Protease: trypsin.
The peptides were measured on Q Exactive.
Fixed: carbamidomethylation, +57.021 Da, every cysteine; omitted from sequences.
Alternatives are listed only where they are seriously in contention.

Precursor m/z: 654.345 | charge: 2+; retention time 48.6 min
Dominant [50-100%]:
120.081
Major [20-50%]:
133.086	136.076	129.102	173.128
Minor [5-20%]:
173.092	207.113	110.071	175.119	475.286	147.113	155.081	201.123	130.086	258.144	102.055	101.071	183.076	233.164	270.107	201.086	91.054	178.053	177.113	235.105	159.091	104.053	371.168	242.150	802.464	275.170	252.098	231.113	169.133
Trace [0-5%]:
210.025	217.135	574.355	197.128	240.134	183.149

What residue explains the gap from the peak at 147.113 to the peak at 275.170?
Peak-to-peak difference 128.057; matches glutamine (Q), residue mass 128.059.

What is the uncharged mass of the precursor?
From (m/z − 1.00728) × 2 we get 1306.675 Da.

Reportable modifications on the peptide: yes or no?
No.

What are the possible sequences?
{"EASFADLVSLQK": "99%"}

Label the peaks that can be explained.
| m/z | ion |
|---|---|
| 101.071 | imm(Q) |
| 102.055 | a(1) |
| 120.081 | imm(F) |
| 129.102 | y(1)-H2O |
| 130.086 | y(1)-NH3 |
| 147.113 | y(1) |
| 173.092 | a(2) |
| 173.128 | internal-SL-CO |
| 183.076 | b(2)-H2O |
| 201.086 | b(2) |
| 201.123 | internal-SL |
| 207.113 | internal-SF-CO |
| 235.105 | internal-SF |
| 242.150 | internal-LQ |
| 258.144 | y(2)-NH3 |
| 270.107 | b(3)-H2O |
| 275.170 | y(2) |
| 475.286 | y(4) |
| 574.355 | y(5) |
| 802.464 | y(7) |

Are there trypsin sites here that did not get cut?
Missed cleavages: none.

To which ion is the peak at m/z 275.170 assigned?
It is y(2) at m/z 275.170: the last 2 residues (QK), charge 1+.

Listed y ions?
y1, y2, y4, y5 and y7.